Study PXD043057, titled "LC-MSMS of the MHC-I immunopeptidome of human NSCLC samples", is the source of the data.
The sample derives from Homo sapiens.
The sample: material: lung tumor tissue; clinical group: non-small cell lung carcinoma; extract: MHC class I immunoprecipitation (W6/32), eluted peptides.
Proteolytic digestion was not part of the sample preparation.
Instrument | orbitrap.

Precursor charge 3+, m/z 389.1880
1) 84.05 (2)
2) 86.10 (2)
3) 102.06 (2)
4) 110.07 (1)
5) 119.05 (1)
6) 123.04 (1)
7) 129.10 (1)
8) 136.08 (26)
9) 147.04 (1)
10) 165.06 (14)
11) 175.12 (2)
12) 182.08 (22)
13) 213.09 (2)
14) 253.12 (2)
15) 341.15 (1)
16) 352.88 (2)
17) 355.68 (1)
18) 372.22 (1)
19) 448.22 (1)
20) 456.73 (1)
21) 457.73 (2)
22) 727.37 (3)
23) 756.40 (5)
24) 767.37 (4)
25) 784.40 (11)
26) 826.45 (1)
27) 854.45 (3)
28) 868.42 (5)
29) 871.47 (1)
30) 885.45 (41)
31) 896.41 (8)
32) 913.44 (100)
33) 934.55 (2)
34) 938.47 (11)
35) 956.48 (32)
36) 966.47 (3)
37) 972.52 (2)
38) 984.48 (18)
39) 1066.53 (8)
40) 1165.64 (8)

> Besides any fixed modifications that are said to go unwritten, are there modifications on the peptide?
No, nothing to report.

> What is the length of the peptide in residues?
A total of 9 residues.

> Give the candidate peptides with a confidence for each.
RRHYNGEAY
Chance of being right: 99%
Runners-up: nothing close

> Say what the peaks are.
mz,ion
84.05,imm E-H2O
102.06,imm E
110.07,imm H
136.08,imm Y
182.08,y1
253.12,y2
355.68,b5-NH3++
448.22,b7-H2O++
727.37,b5
756.40,a6
767.37,b6-NH3
784.40,b6
885.45,a7
896.41,b7-NH3
913.44,b7
956.48,a8
966.47,b8-H2O
984.48,b8

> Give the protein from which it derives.
DnaJ homolog subfamily A member 1 (DNAJA1, P31689), residues 373 to 381.

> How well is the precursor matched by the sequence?
The calculated m/z comes out at 389.1881, for an error of -0.2 ppm.